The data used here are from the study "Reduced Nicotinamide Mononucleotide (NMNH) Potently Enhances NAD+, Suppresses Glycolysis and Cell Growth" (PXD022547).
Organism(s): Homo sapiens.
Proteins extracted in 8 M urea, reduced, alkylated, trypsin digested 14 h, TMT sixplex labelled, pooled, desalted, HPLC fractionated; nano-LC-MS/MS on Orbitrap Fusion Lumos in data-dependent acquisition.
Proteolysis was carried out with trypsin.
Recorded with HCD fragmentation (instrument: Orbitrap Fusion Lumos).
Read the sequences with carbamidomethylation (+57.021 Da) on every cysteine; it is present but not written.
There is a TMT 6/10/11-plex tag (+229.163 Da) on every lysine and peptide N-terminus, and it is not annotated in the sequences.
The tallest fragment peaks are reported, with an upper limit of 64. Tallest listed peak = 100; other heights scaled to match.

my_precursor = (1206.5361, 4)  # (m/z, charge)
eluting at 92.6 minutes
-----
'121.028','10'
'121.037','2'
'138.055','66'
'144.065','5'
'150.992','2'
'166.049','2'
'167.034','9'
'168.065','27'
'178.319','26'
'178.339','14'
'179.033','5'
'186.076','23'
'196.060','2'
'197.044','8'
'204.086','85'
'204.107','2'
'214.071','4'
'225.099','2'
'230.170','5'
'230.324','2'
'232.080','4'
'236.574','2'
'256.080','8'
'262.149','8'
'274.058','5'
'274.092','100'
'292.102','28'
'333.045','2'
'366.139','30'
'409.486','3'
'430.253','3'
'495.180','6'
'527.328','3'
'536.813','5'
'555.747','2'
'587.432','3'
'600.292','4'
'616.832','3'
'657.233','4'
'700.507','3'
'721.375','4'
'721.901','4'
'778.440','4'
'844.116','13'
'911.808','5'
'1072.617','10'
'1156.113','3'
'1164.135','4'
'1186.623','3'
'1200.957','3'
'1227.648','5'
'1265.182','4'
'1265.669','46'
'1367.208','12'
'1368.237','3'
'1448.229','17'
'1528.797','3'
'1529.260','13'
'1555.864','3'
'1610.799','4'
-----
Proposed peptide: KLCPDCPLLAPLN(+2495.87)DSR (very likely, 90%)
Molecular formula: C190[13C]8H326N32[15N]2O98S2
Intensity explained: 76%
Labelled peaks: 138.055 -> oxonium HexNAc fragment, 144.065 -> oxonium HexNAc fragment, 168.065 -> oxonium HexNAc-2H2O, 186.076 -> oxonium HexNAc-H2O, 204.086 -> oxonium HexNAc, 230.170 -> intact tag, 262.149 -> y2, 274.092 -> oxonium NeuAc-H2O, 292.102 -> oxonium NeuAc, 366.139 -> oxonium HexHexNAc, 536.813 -> b5^2, 587.432 -> b1, 616.832 -> b6^2, 657.233 -> oxonium HexHexNAcNeuAc, 700.507 -> b2, 721.901 -> b8^2, 778.440 -> b9^2, 844.116 -> Y1^3, 911.808 -> Y2^3, 1072.617 -> b5, 1164.135 -> Y0^2, 1265.669 -> Y1^2, 1367.208 -> Y2^2, 1448.229 -> Y3^2, 1529.260 -> Y4^2, 1555.864 -> b9